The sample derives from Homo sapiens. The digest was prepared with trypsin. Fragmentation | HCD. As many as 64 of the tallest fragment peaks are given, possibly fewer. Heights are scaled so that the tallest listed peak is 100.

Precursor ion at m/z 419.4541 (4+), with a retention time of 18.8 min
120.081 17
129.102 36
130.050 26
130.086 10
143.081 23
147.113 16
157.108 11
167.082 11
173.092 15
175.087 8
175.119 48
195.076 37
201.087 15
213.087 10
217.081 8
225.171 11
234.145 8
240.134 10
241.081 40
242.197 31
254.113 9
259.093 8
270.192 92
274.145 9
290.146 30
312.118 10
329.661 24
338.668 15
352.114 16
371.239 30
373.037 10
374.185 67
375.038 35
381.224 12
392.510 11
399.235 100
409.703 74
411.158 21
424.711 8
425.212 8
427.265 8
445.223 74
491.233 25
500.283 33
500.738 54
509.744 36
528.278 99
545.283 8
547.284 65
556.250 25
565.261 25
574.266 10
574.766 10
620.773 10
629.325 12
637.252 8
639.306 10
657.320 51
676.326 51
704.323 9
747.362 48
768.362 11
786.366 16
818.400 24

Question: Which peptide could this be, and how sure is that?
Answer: RLEEEEAAAEKEDR
Certainty: 99%

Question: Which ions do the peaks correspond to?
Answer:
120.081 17 ?
129.102 36 ?
130.050 26 ?
130.086 10 ?
143.081 23 AA internal
147.113 16 ?
157.108 11 y1-H2O
167.082 11 ?
173.092 15 EA-CO internal
175.087 8 ?
175.119 48 y1
195.076 37 ?
201.087 15 EA internal
213.087 10 ?
217.081 8 ?
225.171 11 ?
234.145 8 ?
240.134 10 ?
241.081 40 EE-H2O internal
242.197 31 a2
254.113 9 ?
259.093 8 EE internal
270.192 92 b2
274.145 9 y4 2+
290.146 30 y2
312.118 10 ?
329.661 24 y5-H2O 2+
338.668 15 y5 2+
352.114 16 ?
371.239 30 a3
373.037 10 ?
374.185 67 y6 2+
375.038 35 ?
381.224 12 b3-H2O
392.510 11 ?
399.235 100 b3
409.703 74 y7 2+
411.158 21 ?
424.711 8 ?
425.212 8 ?
427.265 8 ?
445.223 74 y8 2+
491.233 25 b9-H2O 2+
500.283 33 a4
500.738 54 y9-H2O 2+
509.744 36 y9 2+
528.278 99 b4
545.283 8 ?
547.284 65 y4
556.250 25 b10-NH3 2+
565.261 25 y10-H2O 2+
574.266 10 y10 2+
574.766 10 y10 2+ isotope
620.773 10 ?
629.325 12 a5
637.252 8 ?
639.306 10 b5-H2O
657.320 51 b5
676.326 51 y5
704.323 9 ?
747.362 48 y6
768.362 11 ?
786.366 16 b6
818.400 24 y7